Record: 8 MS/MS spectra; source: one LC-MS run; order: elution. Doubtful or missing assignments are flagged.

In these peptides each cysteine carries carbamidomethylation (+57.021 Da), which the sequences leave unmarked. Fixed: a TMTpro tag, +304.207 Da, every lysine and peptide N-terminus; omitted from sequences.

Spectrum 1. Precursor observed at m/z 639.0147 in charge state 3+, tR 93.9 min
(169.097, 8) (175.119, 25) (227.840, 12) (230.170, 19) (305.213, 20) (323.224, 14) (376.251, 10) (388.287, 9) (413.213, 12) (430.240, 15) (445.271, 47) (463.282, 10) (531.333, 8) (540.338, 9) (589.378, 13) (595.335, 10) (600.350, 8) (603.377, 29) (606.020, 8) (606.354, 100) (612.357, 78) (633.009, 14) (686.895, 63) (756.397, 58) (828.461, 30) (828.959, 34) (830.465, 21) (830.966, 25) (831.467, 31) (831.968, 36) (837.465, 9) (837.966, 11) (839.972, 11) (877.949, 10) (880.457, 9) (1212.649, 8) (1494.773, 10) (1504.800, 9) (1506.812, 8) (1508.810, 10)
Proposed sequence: AS[Phospho]PSKPASAPASR, 0.85; else none of these, 0.15
Modifications: phosphorylation on S2 | Calculated monoisotopic mass: 1914.0221 Da | Organism: Homo sapiens | Order not shown by the fragments: P3-K5, P6-A9, P10-S12
Peak annotations:
PA internal	169.097
y1	175.119
tag ion	305.213
b1	376.251
y4-NH3	413.213
y4	430.240
b2-H3PO4	445.271
b5-H3PO4 2+	531.333
parent-H3PO4 3+	606.354
parent-H2O 3+	633.009
y11 2+	686.895
y8	756.397

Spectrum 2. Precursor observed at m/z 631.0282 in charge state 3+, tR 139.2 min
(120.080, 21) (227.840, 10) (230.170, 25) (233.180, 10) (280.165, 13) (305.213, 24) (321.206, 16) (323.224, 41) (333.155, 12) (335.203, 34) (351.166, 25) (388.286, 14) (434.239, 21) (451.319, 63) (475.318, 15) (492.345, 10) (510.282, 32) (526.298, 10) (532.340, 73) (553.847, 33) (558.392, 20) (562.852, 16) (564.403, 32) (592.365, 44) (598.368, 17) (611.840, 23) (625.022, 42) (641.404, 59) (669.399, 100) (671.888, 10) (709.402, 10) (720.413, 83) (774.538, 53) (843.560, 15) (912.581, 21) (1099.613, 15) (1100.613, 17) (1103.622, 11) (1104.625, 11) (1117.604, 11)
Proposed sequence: GLGHPPSS[Phospho]PLLK, 0.90; else GLGHPPS[Phospho]SPLLK, 0.10
Modifications: phosphorylation on S8 | Calculated monoisotopic mass: 1890.0625 Da | Organism: Homo sapiens | Order not shown by the fragments: G1-L2, P5-S8, P9-L10
Peak annotations under the best match:
tag ion	305.213
b4 2+	335.203
y1	451.319
b2	475.318
b8-H3PO4 2+	510.282
b3	532.340
y8-H3PO4 2+	562.852
y2	564.403
parent-H3PO4 3+	598.368
y8 2+	611.840
parent-H2O 3+	625.022
a4	641.404
b4	669.399
b11-H3PO4 2+	671.888
y4	774.538
y5-H3PO4	843.560

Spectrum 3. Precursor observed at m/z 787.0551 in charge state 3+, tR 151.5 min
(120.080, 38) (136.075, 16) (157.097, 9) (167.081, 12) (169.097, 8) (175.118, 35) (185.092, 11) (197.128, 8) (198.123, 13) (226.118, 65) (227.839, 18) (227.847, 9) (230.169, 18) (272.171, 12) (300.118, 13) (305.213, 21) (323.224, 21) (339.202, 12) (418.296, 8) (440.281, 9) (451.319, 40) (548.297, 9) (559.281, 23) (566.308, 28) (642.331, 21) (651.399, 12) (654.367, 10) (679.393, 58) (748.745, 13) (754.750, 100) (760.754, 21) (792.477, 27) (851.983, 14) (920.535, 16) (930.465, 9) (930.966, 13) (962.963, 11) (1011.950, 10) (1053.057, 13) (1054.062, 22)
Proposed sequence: SSSLIQLTSQNSS[Phospho]PNQQR, 0.65; else SSSLIQLTSQNS[Phospho]SPNQQR, 0.10; else SSSLIQLTS[Phospho]QNSSPNQQR, 0.05; else none of these, 0.20
Organism: Homo sapiens
Peak annotations under the best match:
y1	175.118
tag ion	305.213
b3-H2O	548.297
b3	566.308
y5	642.331
a4	651.399
b4	679.393
b5	792.477
b6	920.535

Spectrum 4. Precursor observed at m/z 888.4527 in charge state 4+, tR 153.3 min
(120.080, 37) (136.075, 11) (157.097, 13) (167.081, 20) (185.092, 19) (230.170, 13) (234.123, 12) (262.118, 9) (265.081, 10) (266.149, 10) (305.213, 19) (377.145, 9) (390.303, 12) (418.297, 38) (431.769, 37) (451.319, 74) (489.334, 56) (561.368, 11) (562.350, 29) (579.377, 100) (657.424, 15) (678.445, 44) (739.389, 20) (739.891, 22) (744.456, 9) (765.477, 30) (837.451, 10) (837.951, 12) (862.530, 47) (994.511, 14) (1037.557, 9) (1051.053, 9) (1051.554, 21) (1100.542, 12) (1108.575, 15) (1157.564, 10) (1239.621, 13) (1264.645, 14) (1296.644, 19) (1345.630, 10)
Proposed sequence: LAPASNM[Oxidation]TSQRPVSS[Phospho]TGINFDNPSVQK, 0.40; else LAPASNM[Oxidation]TSQRPVS[Phospho]STGINFDNPSVQK, 0.35; else LAPASNM[Oxidation]TSQRPVSST[Phospho]GINFDNPSVQK, 0.20
Organism: Homo sapiens
Peak annotations under the best match:
imm. F	120.080
PS-CO internal	157.097
PS-H2O internal	167.081
PS internal	185.092
NF-CO internal	234.123
NF internal	262.118
tag ion	305.213
NFD internal	377.145
a1	390.303
b1	418.297
y5 2+	431.769
y1	451.319
b2	489.334
y2-H2O	561.368
y2-NH3	562.350
y2	579.377
b4	657.424
y3	678.445
b11 2+	739.389
b11 2+ 13C	739.891
b5	744.456
y4	765.477
b13 2+	837.451
b13 2+ 13C	837.951
y5	862.530
b17-H3PO4 2+	994.511
b18-H3PO4 2+	1051.053
b18-H3PO4 2+ 13C	1051.554

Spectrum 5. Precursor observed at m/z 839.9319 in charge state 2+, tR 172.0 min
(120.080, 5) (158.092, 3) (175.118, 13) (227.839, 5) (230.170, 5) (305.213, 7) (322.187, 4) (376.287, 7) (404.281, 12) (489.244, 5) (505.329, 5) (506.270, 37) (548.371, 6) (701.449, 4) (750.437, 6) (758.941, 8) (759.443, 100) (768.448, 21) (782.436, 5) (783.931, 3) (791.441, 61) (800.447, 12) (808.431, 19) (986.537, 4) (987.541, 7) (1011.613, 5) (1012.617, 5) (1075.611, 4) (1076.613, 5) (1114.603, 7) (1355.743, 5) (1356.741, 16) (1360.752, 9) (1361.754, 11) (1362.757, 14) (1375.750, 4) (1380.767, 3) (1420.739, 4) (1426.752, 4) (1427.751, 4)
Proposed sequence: VTM[Oxidation]ILQS[Phospho]PSFR, 0.99
Modifications: oxidation on M3 and phosphorylation on S7 | Calculated monoisotopic mass: 1677.8486 Da | Organism: Homo sapiens | Order not shown by the fragments: M3-S7, P8-S9
Peak annotations:
imm. F	120.080
y1-NH3	158.092
y1	175.118
tag ion	305.213
y2	322.187
a1	376.287
b1	404.281
y4-NH3	489.244
b2	505.329
y4	506.270
b4-CH4SO	701.449
b7-H3PO4	1075.611

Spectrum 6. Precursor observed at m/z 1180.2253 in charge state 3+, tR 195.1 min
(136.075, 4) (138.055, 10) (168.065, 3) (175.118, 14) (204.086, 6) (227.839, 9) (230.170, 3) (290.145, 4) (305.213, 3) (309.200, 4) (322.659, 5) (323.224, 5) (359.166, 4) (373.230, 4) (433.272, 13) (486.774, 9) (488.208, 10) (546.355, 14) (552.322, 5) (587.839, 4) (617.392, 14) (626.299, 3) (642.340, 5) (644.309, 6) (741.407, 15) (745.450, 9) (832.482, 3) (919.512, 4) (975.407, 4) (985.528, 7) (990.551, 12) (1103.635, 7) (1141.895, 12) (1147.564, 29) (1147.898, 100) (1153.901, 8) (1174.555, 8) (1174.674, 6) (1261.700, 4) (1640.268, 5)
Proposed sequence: QLAQSSALASLTGLGGLGGYGSGDSEDERS[Phospho]DR, 0.85; else none of these, 0.15
Modifications: phosphorylation on S30 | Calculated monoisotopic mass: 3537.6545 Da | Organism: Homo sapiens | Order not shown by the fragments: L11-S30
Peak annotations:
imm. Y	136.075
y1	175.118
y2	290.145
tag ion	305.213
y5-H3PO4 2+	322.659
y3-H3PO4	359.166
b1	433.272
y8-H3PO4 2+	488.208
b2	546.355
b3	617.392
y5-H3PO4	644.309
b4	745.450
b5	832.482
b6	919.512
y8-H3PO4	975.407
b7	990.551
b8	1103.635
parent-H3PO4 3+	1147.564
parent-H3PO4 3+ 13C	1147.898
parent-NH3 3+	1174.555
b9	1174.674
b10	1261.700

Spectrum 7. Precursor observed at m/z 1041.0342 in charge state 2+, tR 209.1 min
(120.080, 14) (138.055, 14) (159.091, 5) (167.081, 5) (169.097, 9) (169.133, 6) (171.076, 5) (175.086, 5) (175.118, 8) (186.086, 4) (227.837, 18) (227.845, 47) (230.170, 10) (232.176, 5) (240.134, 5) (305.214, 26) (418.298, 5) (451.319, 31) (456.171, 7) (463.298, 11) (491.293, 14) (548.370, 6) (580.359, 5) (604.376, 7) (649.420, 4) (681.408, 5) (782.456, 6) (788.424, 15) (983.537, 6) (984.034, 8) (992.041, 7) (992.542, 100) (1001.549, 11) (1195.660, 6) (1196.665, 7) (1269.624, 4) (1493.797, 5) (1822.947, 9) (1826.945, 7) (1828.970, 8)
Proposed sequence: WIS[Phospho]DWNLTTEK, 0.99
Modifications: phosphorylation on S3 | Calculated monoisotopic mass: 2080.0528 Da | Organism: Homo sapiens | Order not shown by the fragments: S3-D4, W5-L7
Peak annotations:
imm. W	159.091
tag ion	305.214
y1	451.319
a1	463.298
b1	491.293
y2	580.359
b2	604.376
y3	681.408
y4	782.456
b4-H3PO4	788.424
parent-H3PO4 2+	992.041
y7	1195.660
y7 13C	1196.665

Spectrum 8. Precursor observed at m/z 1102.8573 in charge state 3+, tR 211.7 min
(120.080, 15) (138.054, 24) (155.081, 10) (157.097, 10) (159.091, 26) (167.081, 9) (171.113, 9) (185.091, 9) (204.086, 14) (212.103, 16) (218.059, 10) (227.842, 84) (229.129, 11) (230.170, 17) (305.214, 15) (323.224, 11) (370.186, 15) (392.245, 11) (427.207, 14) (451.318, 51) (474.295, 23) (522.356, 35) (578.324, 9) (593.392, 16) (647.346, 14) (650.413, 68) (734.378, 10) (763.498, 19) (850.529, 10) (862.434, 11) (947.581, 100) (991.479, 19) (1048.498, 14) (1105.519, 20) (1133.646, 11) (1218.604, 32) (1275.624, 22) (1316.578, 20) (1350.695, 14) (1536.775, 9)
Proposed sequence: SWSS[Phospho]QEGGLGPGGWWGCGEPSLGAAK, 0.50; else SWS[Phospho]SQEGGLGPGGWWGCGEPSLGAAK, 0.45
Organism: Homo sapiens
Peak annotations under the best match:
GP internal	155.081
PS-CO internal	157.097
imm. W	159.091
PS-H2O internal	167.081
GL internal	171.113
PS internal	185.091
GPG internal	212.103
GC internal	218.059
tag ion	305.214
b1	392.245
y1	451.318
y7 2+	474.295
y2	522.356
b2	578.324
y3	593.392
y10 2+	647.346
y4	650.413
b4-H3PO4	734.378
y5	763.498
y6	850.529
b5-H3PO4	862.434
y7	947.581
b6-H3PO4	991.479
b7-H3PO4	1048.498
b8-H3PO4	1105.519
y9	1133.646
b9-H3PO4	1218.604
b10-H3PO4	1275.624
b9	1316.578
y11	1350.695
y12	1536.775

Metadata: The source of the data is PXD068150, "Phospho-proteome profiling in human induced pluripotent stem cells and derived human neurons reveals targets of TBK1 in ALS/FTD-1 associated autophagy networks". The sample material stems from Homo sapiens. Sample details: method: TMTpro 18-plex, Orbitrap HCD MS2. The proteins had been digested by trypsin. Acquired with HCD fragmentation.